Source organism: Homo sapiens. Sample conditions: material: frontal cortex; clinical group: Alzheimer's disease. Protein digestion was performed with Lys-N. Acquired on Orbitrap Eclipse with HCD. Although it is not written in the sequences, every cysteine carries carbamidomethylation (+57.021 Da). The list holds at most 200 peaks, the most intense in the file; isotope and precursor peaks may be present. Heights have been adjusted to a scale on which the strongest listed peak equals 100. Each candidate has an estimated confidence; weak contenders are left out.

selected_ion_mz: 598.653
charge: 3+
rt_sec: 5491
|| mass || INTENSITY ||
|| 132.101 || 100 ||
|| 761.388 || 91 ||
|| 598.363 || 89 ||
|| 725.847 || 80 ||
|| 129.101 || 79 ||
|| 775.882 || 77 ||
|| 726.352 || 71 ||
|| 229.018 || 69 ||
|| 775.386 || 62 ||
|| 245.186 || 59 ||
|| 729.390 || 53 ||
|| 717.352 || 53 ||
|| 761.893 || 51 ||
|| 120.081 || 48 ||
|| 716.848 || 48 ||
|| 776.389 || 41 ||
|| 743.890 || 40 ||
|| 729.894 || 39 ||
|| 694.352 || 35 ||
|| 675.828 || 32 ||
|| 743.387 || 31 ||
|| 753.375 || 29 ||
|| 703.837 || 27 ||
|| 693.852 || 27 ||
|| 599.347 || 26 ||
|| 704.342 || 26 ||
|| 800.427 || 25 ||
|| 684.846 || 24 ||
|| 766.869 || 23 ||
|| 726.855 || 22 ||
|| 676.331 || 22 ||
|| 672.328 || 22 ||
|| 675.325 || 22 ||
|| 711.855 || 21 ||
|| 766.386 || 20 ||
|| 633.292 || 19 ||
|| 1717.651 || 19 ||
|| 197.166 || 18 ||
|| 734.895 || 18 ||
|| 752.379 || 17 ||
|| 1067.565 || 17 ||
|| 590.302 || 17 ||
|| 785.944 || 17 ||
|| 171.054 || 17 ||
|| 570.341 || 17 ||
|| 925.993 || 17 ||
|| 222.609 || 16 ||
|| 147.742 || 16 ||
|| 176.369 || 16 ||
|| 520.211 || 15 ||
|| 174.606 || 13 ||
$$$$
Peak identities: 120.08: immonium F, 132.10: y1, 245.19: y2, 520.21: b4, 633.29: b5, 675.33: b11++, 675.83: b11++ isotope, 676.33: b11++ 2nd isotope, 716.85: b12-H2O++, 717.35: b12-NH3++, 725.85: b12++, 726.35: b12++ isotope, 726.86: b12++ 2nd isotope, 766.39: b13-H2O++, 766.87: b13-NH3++, 775.39: b13++, 775.88: b13++ isotope, 776.39: b13++ 2nd isotope
Candidates, best first:
1. KM(ox)DELQLFRGDTVLL | 90%
PTMs: oxidation on M2
Theoretical neutral mass: 1792.9393 Da
Intensity explained: 44%
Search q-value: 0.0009
From protein: Transitional endoplasmic reticulum ATPase (VCP, P55072)
Position in protein: 45-59
Residues whose order the peaks leave open: K1-E4, Q6-D11